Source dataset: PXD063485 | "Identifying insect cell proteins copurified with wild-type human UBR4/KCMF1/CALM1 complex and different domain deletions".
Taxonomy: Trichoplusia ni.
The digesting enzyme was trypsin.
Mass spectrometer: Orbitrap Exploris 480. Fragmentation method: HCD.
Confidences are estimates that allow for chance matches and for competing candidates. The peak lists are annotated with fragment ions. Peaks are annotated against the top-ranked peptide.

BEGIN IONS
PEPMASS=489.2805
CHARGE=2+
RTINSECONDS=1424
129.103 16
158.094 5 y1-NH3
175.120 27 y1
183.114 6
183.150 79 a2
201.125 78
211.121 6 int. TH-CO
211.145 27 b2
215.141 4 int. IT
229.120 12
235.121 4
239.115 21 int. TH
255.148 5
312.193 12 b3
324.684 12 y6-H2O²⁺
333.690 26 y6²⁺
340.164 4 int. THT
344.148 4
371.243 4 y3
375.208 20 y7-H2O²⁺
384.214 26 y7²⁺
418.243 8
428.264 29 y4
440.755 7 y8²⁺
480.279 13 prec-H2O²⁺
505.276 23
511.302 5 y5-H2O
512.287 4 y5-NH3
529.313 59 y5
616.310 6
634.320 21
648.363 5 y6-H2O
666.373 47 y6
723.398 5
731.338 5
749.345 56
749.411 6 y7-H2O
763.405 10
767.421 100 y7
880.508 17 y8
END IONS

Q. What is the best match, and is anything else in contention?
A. PITHTGPVR
Certainty: 99%

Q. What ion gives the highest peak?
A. m/z 767.421, ion y7, the last 7 residues (THTGPVR), charge 1+.

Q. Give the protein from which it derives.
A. Protein lethal(2)essential for life-like (LOC113496127, A0A7E5VS07), residues 157 to 165 (not unique: other genes encoding it, 1).

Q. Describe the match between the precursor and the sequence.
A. Error +1.1 ppm vs. calculated m/z 489.2800.

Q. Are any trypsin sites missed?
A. There are none.